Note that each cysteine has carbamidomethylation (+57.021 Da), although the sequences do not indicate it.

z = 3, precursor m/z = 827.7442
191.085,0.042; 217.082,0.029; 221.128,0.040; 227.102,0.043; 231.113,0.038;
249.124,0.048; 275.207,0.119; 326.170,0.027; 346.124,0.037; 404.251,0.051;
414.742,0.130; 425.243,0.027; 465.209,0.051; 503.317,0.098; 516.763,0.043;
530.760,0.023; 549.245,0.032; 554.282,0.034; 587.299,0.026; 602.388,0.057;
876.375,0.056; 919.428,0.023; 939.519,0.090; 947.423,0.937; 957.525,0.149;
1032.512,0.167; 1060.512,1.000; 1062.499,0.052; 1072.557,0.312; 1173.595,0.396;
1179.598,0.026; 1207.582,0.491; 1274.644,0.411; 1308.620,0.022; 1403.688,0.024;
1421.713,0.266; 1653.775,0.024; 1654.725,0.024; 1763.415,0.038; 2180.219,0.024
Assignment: MSSSRPETAIFTTDEPEVVEKK
Match confidence: 99%
Mods: none
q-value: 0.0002
From protein: Tryptophan--tRNA ligase (trpS, A0A060HF15)
Position in protein: 273-294
Neutral mass: 2480.211 Da
Fragment assignments: b(10) 1060.512; b(9) 947.423; b(11) 1207.582; y(11) 1274.644; y(10) 1173.595; y(9) 1072.557; y(12) 1421.713; a(10) 1032.512; y(8) 957.525; y(7)^2 414.742; y(2) 275.207; y(4) 503.317; y(8)-18 939.519; y(5) 602.388; b(8) 876.375; y(3) 404.251; b(9)-18^2 465.209; int(FT) 249.124; int(PE) 227.102; a(2) 191.085; int(FT-28) 221.128; int(FT-18) 231.113; int(TDE) 346.124; int(PEVVE) 554.282; b(5) 549.245; int(TD) 217.082; int(PEV) 326.170; y(10)^2 587.299; y(12)-18 1403.688; b(10)^2 530.760; a(9) 919.428; b(12) 1308.620

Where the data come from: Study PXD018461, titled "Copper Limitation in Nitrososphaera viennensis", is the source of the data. The sample was obtained from Nitrososphaera viennensis EN76. The study examines how the soil ammonia-oxidizing archaeon Nitrososphaera viennensis responds to copper limitation induced by the chelator TETA. Transcriptomics compared copper-limited and copper-replete cultures. Proteomics covered only two copper-limited cultures harvested on day 13, with no control proteomes. Digest: trypsin. These spectra were measured on Q Exactive Plus. Fragment m/z values are singly charged equivalents where a charge could be assigned, and as recorded otherwise.